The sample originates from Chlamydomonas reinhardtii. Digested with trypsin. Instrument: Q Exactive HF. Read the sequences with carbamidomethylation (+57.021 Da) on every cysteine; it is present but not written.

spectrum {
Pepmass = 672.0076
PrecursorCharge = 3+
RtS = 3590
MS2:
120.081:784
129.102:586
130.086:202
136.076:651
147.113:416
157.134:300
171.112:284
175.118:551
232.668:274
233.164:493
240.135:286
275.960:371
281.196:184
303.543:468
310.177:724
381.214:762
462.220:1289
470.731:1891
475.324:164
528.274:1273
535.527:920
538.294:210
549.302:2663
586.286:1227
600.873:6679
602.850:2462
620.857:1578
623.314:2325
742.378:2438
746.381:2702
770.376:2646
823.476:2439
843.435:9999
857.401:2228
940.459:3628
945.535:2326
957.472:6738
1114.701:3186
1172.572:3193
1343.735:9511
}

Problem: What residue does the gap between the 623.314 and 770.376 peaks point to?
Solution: With a residue mass of 147.068, phenylalanine (F) matches the gap of 147.062.

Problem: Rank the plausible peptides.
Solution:
1. KEHEVFTSVNPFAFAYK - almost certain

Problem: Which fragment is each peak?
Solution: {"120.081": "F immonium", "129.102": "y1-H2O", "130.086": "y1-NH3", "136.076": "Y immonium", "147.113": "y1", "240.135": "b2-H2O", "310.177": "y2", "381.214": "y3", "470.731": "b8-H2O++", "528.274": "y4", "586.286": "b10++", "623.314": "b5", "742.378": "a6", "746.381": "y6", "770.376": "b6", "843.435": "y7", "940.459": "b8-H2O", "957.472": "y8"}

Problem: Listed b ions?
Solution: b5, b6 and b10.